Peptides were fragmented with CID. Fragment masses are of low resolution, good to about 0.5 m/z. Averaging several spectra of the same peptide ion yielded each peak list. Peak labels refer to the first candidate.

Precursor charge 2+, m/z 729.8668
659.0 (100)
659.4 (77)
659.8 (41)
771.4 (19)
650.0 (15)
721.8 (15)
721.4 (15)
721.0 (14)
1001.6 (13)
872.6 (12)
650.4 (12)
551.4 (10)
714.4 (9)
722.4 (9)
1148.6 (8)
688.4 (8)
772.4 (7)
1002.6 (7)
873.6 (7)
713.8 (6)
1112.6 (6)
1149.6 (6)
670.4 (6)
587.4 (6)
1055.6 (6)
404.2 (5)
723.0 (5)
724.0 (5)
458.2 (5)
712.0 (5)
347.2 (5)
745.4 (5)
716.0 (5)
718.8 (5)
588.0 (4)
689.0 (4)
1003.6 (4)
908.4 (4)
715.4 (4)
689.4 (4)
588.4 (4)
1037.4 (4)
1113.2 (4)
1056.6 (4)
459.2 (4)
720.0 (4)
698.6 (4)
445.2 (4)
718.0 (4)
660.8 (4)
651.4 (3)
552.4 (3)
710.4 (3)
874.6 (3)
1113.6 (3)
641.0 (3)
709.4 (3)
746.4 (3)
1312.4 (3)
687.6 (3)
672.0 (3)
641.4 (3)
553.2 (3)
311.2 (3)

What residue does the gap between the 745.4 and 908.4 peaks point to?
Difference 163.0, in line with tyrosine (Y) (residue mass 163.1).

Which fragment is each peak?
347.2 -> y3, 404.2 -> y4, 551.4 -> y5, 714.4 -> y6, 771.4 -> y7, 872.6 -> y8, 1001.6 -> y9, 1148.6 -> y10, 659.0 -> y12++, 311.2 -> b4, 587.4 -> b6, 688.4 -> b7, 745.4 -> b8, 908.4 -> b9, 1055.6 -> b10, 1112.6 -> b11, 650.0 -> y12-H2O++, 670.4 -> b7-H2O, 721.0 -> prec-H2O++, 721.8 -> prec-NH3++, 552.4 -> y5 iso1, 715.4 -> y6 iso1, 772.4 -> y7 iso1, 873.6 -> y8 iso1, 1002.6 -> y9 iso1, 1056.6 -> b10 iso1, 1149.6 -> y10 iso1

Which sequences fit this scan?
AAPAFETGYFGTVK
P(correct): 99%

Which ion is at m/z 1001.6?
m/z 1001.6, ion y9, the last 9 residues (ETGYFGTVK), charge 1+.

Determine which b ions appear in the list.
b4, b6, b7, b8, b9, b10 and b11.

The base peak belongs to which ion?
The peak at m/z 659.0 belongs to y12++, i.e. the last 12 residues (PAFETGYFGTVK), charge 2+.